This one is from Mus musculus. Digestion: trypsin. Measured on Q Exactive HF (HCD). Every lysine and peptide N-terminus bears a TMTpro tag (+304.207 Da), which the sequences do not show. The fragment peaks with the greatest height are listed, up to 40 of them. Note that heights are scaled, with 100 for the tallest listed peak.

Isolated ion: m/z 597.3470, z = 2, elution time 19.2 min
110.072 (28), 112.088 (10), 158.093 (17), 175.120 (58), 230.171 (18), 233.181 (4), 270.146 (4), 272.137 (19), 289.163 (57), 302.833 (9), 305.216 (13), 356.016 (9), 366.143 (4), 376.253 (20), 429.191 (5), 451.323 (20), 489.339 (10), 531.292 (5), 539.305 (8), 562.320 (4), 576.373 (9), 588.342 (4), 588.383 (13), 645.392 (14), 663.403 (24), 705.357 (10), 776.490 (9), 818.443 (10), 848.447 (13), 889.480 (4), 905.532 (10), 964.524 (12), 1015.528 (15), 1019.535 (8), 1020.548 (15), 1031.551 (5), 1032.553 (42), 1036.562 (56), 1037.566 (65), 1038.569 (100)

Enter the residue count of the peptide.
Number of residues: 8.

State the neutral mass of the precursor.
1192.679 Da, which is the difference m/z − 1.00728 multiplied by 2.

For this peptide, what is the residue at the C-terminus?
Arginine (R).

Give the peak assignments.
112.088 imm R-NH3, 158.093 y1-NH3, 175.120 y1, 272.137 y2-NH3, 289.163 y2, 305.216 whole tag, 376.253 b1, 489.339 b2, 531.292 y4, 576.373 b3, 588.342 precursor-H2O²⁺, 645.392 b4-H2O, 663.403 b4, 705.357 y6, 776.490 b5, 818.443 y7, 905.532 b6

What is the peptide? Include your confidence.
{"ALSSLENR": "very strong"}

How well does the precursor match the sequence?
m/z calculated: 597.3441. Resulting error: +4.9 ppm.

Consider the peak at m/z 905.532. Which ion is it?
mz=905.532; ion=b6; description=the first 6 residues (ALSSLE), charge 1+

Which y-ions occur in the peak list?
y1, y2, y4, y6 and y7.